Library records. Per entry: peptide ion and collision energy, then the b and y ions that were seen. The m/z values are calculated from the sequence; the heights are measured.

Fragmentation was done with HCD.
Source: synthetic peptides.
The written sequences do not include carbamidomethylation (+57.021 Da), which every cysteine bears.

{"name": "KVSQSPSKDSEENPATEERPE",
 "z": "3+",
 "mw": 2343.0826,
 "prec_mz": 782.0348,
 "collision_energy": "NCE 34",
 "peak_list": [[148.060, 0.11, "y_1"], [228.171, 0.09, "b_2"], [245.113, 0.13, "y_2"], [315.203, 0.03, "b_3"], [401.214, 0.10, "y_3"], [443.261, 0.05, "b_4"], [464.722, 0.22, "y_8++"], [530.257, 0.24, "y_4"], [587.291, 0.06, "b_11++"], [651.812, 0.12, "b_12++"], [659.299, 0.17, "y_5"], [708.834, 0.13, "b_13++"], [714.378, 0.07, "b_7"], [757.360, 0.04, "b_14++"], [760.347, 0.54, "y_6"], [815.863, 0.03, "y_14++"], [831.384, 0.29, "y_7"], [907.906, 0.10, "y_16++"], [928.437, 1.00, "y_8"], [951.422, 0.03, "y_17++"], [1042.480, 0.17, "y_9"], [1058.967, 0.11, "y_19++"], [1108.501, 0.04, "y_20++"], [1171.523, 0.06, "y_10"], [1173.575, 0.04, "b_11"], [1387.597, 0.03, "y_12"]]}

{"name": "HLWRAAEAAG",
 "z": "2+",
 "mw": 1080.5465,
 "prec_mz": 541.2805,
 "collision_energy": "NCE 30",
 "peak_list": [[147.076, 0.17, "y_2"], [218.114, 0.05, "y_3"], [251.150, 0.67, "b_2"], [332.688, 0.01, "b_5++"], [368.206, 0.09, "b_6++"], [432.727, 0.55, "b_7++"], [437.230, 0.03, "b_3"], [468.246, 1.00, "b_8++"], [503.764, 0.64, "b_9++"], [593.331, 0.03, "b_4"], [645.331, 0.08, "y_7"], [664.368, 0.02, "b_5"], [735.405, 0.07, "b_6"], [831.411, 0.91, "y_8"], [864.448, 0.21, "b_7"], [935.485, 0.21, "b_8"], [944.495, 0.48, "y_9"]]}

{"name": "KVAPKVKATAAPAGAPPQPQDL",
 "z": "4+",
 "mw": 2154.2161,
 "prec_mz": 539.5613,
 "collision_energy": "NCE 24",
 "peak_list": [[132.102, 0.14, "y_1"], [228.171, 0.02, "b_2"], [247.129, 0.28, "y_2"], [299.208, 0.06, "b_3"], [375.187, 0.01, "y_3"], [388.248, 0.11, "b_12+++"], [411.927, 0.05, "b_13+++"], [430.935, 0.15, "b_14+++"], [454.614, 0.17, "b_15+++"], [472.240, 0.29, "y_4"], [486.965, 0.06, "b_16+++"], [519.315, 0.02, "b_17+++"], [524.355, 0.01, "b_5"], [533.343, 0.25, "b_11++"], [562.002, 0.06, "b_18+++"], [617.388, 0.07, "b_13++"], [645.898, 0.47, "b_14++"], [675.381, 0.01, "b_21+++"], [681.417, 1.00, "b_15++"], [697.352, 0.06, "y_6"], [729.943, 0.06, "b_16++"], [794.404, 0.35, "y_7"], [842.499, 0.27, "b_18++"], [922.463, 0.01, "y_9"], [1065.678, 0.01, "b_11"], [1361.826, 0.02, "b_15"]]}

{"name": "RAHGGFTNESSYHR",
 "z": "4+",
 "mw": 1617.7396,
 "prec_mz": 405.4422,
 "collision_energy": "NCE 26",
 "peak_list": [[156.593, 0.07, "y_2++"], [175.119, 0.25, "y_1"], [183.106, 0.28, "b_3++"], [211.617, 0.11, "b_4++"], [228.146, 0.10, "b_2"], [238.124, 0.12, "y_3++"], [240.127, 0.19, "b_5++"], [281.640, 0.13, "y_4++"], [312.178, 0.42, "y_2"], [313.662, 0.24, "b_6++"], [325.156, 0.18, "y_5++"], [331.818, 0.02, "y_8+++"], [364.185, 0.30, "b_7++"], [365.204, 0.21, "b_3"], [421.207, 0.83, "b_8++"], [446.699, 0.05, "y_7++"], [475.241, 0.57, "y_3"], [479.247, 0.20, "b_5"], [485.728, 0.49, "b_9++"], [488.220, 0.04, "y_13+++"], [497.223, 0.10, "y_8++"], [529.244, 0.07, "b_10++"], [562.273, 1.00, "y_4"], [570.757, 0.03, "y_9++"], [626.316, 0.17, "b_6"], [627.779, 0.04, "y_11++"], [649.305, 0.63, "y_5"], [727.363, 0.11, "b_7"], [778.348, 0.11, "y_6"], [841.406, 0.07, "b_8"], [892.391, 0.05, "y_7"], [993.438, 0.02, "y_8"]]}

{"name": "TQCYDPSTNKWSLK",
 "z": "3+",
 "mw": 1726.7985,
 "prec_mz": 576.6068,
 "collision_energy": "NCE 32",
 "peak_list": [[147.113, 0.13, "y_1"], [230.114, 0.36, "b_2"], [260.197, 0.05, "y_2"], [347.229, 0.09, "y_3"], [390.144, 0.06, "b_3"], [438.751, 0.02, "y_7++"], [482.267, 0.04, "y_8++"], [530.793, 1.00, "y_9++"], [533.308, 0.11, "y_4"], [588.306, 0.12, "y_10++"], [661.403, 0.05, "y_5"], [668.234, 0.04, "b_5"], [669.838, 0.11, "y_11++"], [749.853, 0.32, "y_12++"], [775.446, 0.07, "y_6"], [876.494, 0.10, "y_7"], [963.526, 0.10, "y_8"], [1060.579, 0.40, "y_9"], [1175.605, 0.11, "y_10"], [1338.669, 0.01, "y_11"]]}

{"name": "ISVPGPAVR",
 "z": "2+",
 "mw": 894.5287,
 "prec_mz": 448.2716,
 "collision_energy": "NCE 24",
 "peak_list": [[201.123, 0.10, "b_2"], [298.679, 0.46, "y_6++"], [300.192, 0.02, "b_3"], [348.214, 0.13, "y_7++"], [442.277, 0.03, "y_4"], [499.299, 0.05, "y_5"], [596.352, 1.00, "y_6"], [695.420, 0.05, "y_7"], [782.452, 0.06, "y_8"]]}

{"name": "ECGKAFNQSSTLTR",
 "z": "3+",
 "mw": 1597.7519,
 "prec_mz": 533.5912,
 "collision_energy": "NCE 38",
 "peak_list": [[175.119, 0.30, "y_1"], [245.653, 0.01, "y_4++"], [276.167, 0.26, "y_2"], [290.081, 0.06, "b_2"], [347.102, 0.01, "b_3"], [389.251, 0.35, "y_3"], [490.298, 0.52, "y_4"], [546.234, 0.03, "b_5"], [577.330, 1.00, "y_5"], [626.836, 0.02, "y_11++"], [655.347, 0.04, "y_12++"], [664.362, 0.92, "y_6"], [693.302, 0.05, "b_6"], [735.362, 0.01, "y_13++"], [792.421, 0.19, "y_7"], [807.345, 0.03, "b_7"], [906.464, 0.10, "y_8"], [1053.532, 0.07, "y_9"], [1124.569, 0.09, "y_10"]]}

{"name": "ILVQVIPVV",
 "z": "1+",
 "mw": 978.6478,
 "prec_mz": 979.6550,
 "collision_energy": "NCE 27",
 "peak_list": [[227.175, 0.04, "b_2"], [314.207, 0.11, "y_3"], [326.244, 0.09, "b_3"], [427.292, 0.08, "y_4"], [454.302, 0.25, "b_4"], [553.371, 1.00, "b_5"], [666.455, 0.51, "b_6"], [763.508, 0.02, "b_7"], [862.576, 0.02, "b_8"]]}

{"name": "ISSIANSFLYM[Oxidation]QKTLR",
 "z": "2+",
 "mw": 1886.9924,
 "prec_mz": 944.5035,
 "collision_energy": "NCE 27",
 "peak_list": [[175.119, 0.34, "y_1"], [201.123, 0.18, "b_2"], [288.155, 0.41, "b_3"], [288.203, 0.16, "y_2"], [389.251, 0.62, "y_3"], [401.239, 0.17, "b_4"], [472.277, 0.22, "b_5"], [517.346, 0.18, "y_4"], [586.320, 0.10, "b_6"], [608.331, 0.13, "y_9++"], [645.404, 0.39, "y_5"], [651.847, 0.19, "y_10++"], [673.352, 0.18, "b_7"], [708.869, 0.41, "y_11++"], [744.387, 0.80, "y_12++"], [792.440, 0.61, "y_6"], [800.929, 0.53, "y_13++"], [820.420, 0.12, "b_8"], [844.445, 0.92, "y_14++"], [887.961, 0.74, "y_15++"], [933.504, 0.12, "b_9"], [955.503, 1.00, "y_7"], [1068.587, 0.95, "y_8"], [1215.655, 0.73, "y_9"], [1302.688, 0.76, "y_10"], [1416.730, 0.88, "y_11"], [1487.767, 0.87, "y_12"], [1600.804, 0.11, "b_14"], [1713.888, 0.08, "b_15"]]}

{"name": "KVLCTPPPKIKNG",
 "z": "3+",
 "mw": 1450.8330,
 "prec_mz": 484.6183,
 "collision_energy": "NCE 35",
 "peak_list": [[190.082, 0.18, "y_2"], [216.134, 0.04, "y_4++"], [228.171, 0.10, "b_2"], [251.146, 0.06, "b_4++"], [301.670, 0.10, "b_5++"], [318.177, 0.24, "y_3"], [328.708, 0.06, "y_6++"], [341.255, 0.14, "b_3"], [350.197, 0.08, "b_6++"], [377.235, 0.37, "y_7++"], [425.761, 0.84, "y_8++"], [431.261, 0.16, "y_4"], [476.285, 0.14, "y_9++"], [501.285, 0.20, "b_4"], [556.300, 0.10, "y_10++"], [559.356, 0.14, "y_5"], [567.839, 0.04, "b_10++"], [602.333, 1.00, "b_5"], [612.842, 0.18, "y_11++"], [631.886, 0.06, "b_11++"], [656.409, 0.96, "y_6"], [662.376, 0.04, "y_12++"], [699.386, 0.08, "b_6"], [753.462, 0.88, "y_7"], [850.515, 0.65, "y_8"], [951.562, 0.14, "y_9"], [1111.593, 0.02, "y_10"]]}

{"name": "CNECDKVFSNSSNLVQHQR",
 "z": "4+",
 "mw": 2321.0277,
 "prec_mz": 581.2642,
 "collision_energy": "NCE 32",
 "peak_list": [[175.119, 0.13, "y_1"], [220.622, 0.05, "y_3++"], [275.081, 0.23, "b_2"], [284.651, 0.03, "y_4++"], [303.178, 0.21, "y_2"], [334.185, 0.08, "y_5++"], [390.727, 0.05, "y_6++"], [404.123, 0.17, "b_3"], [440.236, 0.46, "y_3"], [447.749, 0.07, "y_7++"], [453.676, 0.05, "b_7++"], [472.904, 0.01, "y_12+++"], [491.265, 0.11, "y_8++"], [527.210, 0.01, "b_8++"], [534.781, 0.26, "y_9++"], [548.625, 0.04, "y_14+++"], [564.154, 0.05, "b_4"], [568.295, 1.00, "y_4"], [586.968, 0.02, "y_15+++"], [591.802, 0.22, "y_10++"], [635.318, 0.55, "y_11++"], [640.311, 0.13, "y_16+++"], [667.363, 0.58, "y_5"], [671.264, 0.04, "b_11++"], [679.181, 0.10, "b_5"], [683.325, 0.11, "y_17+++"], [708.853, 0.46, "y_12++"], [721.340, 0.07, "y_18+++"], [758.387, 0.10, "y_13++"], [771.801, 0.06, "b_13++"], [780.448, 0.16, "y_6"], [807.276, 0.09, "b_6"], [822.434, 0.03, "y_14++"], [828.343, 0.03, "b_14++"], [879.948, 0.03, "y_15++"], [894.490, 0.15, "y_7"], [906.344, 0.11, "b_7"], [981.522, 0.08, "y_8"], [1053.413, 0.03, "b_8"], [1068.554, 0.06, "y_9"], [1140.445, 0.02, "b_9"]]}

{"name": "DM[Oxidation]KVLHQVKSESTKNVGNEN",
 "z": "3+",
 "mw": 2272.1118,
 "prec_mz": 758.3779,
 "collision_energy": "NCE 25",
 "peak_list": [[703.350, 0.50, "y_13++"], [892.450, 0.50, "y_16++"], [1006.032, 0.50, "y_18++"], [1006.515, 1.00, "b_18++"]]}

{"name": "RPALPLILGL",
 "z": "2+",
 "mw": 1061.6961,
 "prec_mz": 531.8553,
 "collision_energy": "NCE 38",
 "peak_list": [[132.102, 0.20, "y_1"], [189.123, 0.27, "y_2"], [268.171, 0.16, "b_5++"], [302.207, 0.06, "y_3"], [381.255, 0.02, "b_7++"], [438.282, 0.20, "b_4"], [648.419, 1.00, "b_6"], [761.503, 0.98, "b_7"], [874.587, 0.13, "b_8"], [931.609, 0.12, "b_9"]]}

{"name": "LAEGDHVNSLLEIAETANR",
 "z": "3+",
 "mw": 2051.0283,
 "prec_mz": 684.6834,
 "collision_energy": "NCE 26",
 "peak_list": [[175.119, 0.03, "y_1"], [185.128, 0.09, "b_2"], [289.162, 0.09, "y_2"], [314.171, 0.03, "b_3"], [331.167, 0.01, "y_6++"], [360.199, 0.16, "y_3"], [387.709, 0.07, "y_7++"], [461.247, 0.32, "y_4"], [462.215, 0.04, "b_9++"], [518.757, 0.16, "b_10++"], [575.299, 0.18, "b_11++"], [590.289, 0.59, "y_5"], [639.820, 0.45, "b_12++"], [661.326, 1.00, "y_6"], [696.362, 0.09, "b_13++"], [722.347, 0.02, "b_7"], [731.880, 0.04, "b_14++"], [774.410, 0.37, "y_7"], [836.390, 0.04, "b_8"], [903.453, 0.36, "y_8"], [923.422, 0.13, "b_9"], [934.461, 0.04, "y_17++"], [969.979, 0.03, "y_18++"], [1016.537, 0.11, "y_9"], [1036.506, 0.28, "b_10"], [1149.590, 0.16, "b_11"], [1278.632, 0.37, "b_12"], [1391.717, 0.02, "b_13"], [1462.754, 0.01, "b_14"]]}